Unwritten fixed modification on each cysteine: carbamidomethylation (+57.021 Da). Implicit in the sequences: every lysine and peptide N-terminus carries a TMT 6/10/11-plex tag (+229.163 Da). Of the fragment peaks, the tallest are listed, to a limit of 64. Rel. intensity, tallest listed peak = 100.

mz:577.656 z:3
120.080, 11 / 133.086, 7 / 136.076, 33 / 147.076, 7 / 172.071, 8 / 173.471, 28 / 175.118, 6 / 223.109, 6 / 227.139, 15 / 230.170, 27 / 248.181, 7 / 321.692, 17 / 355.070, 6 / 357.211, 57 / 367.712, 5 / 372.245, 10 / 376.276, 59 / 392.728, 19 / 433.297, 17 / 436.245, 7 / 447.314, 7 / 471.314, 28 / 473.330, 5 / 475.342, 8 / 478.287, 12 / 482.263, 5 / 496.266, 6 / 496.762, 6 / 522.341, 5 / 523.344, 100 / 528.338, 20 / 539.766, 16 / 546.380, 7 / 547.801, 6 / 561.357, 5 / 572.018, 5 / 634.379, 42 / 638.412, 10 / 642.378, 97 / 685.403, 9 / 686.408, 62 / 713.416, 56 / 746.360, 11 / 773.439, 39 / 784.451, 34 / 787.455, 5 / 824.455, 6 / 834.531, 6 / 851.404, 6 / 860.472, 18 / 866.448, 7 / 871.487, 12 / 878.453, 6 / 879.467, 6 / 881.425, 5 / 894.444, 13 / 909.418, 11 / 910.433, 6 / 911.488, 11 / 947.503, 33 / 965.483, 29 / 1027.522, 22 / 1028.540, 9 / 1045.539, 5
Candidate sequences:
#1 AAVGNAASSSYFK: 99%
Formula: C72[13C]8H125N17[15N]2O23; Share of listed intensity explained: 56%; Bonds covered: 11 of 12; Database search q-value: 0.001; Source protein: Pherophorin domain-containing protein (CHLRE_16g654600v5, A0A2K3CT33); Residues: 2827-2839; Residues the ladder does not order: A1-A2
What each peak is:
120.080, 11 F immonium / 133.086, 7 n/a / 136.076, 33 Y immonium / 147.076, 7 n/a / 172.071, 8 internal GN / 173.471, 28 n/a / 175.118, 6 n/a / 223.109, 6 n/a / 227.139, 15 n/a / 230.170, 27 tag ion / 248.181, 7 n/a / 321.692, 17 n/a / 355.070, 6 n/a / 357.211, 57 n/a / 367.712, 5 n/a / 372.245, 10 b2 / 376.276, 59 y1 / 392.728, 19 n/a / 433.297, 17 n/a / 436.245, 7 n/a / 447.314, 7 n/a / 471.314, 28 b3 / 473.330, 5 n/a / 475.342, 8 n/a / 478.287, 12 n/a / 482.263, 5 n/a / 496.266, 6 n/a / 496.762, 6 n/a / 522.341, 5 n/a / 523.344, 100 y2 / 528.338, 20 b4 / 539.766, 16 n/a / 546.380, 7 n/a / 547.801, 6 n/a / 561.357, 5 n/a / 572.018, 5 n/a / 634.379, 42 n/a / 638.412, 10 n/a / 642.378, 97 b5 / 685.403, 9 n/a / 686.408, 62 y3 / 713.416, 56 b6 / 746.360, 11 n/a / 773.439, 39 y4 / 784.451, 34 b7 / 787.455, 5 n/a / 824.455, 6 n/a / 834.531, 6 n/a / 851.404, 6 n/a / 860.472, 18 y5 / 866.448, 7 n/a / 871.487, 12 b8 / 878.453, 6 n/a / 879.467, 6 n/a / 881.425, 5 n/a / 894.444, 13 n/a / 909.418, 11 n/a / 910.433, 6 n/a / 911.488, 11 n/a / 947.503, 33 y6 / 965.483, 29 n/a / 1027.522, 22 n/a / 1028.540, 9 n/a / 1045.539, 5 b10

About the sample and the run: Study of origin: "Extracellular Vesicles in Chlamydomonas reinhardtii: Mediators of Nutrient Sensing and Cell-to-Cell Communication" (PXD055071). The sample comes from Chlamydomonas reinhardtii. Experimental condition: material: extracellular vesicles from culture medium. Protease used: trypsin. These are HCD spectra acquired on Orbitrap Fusion.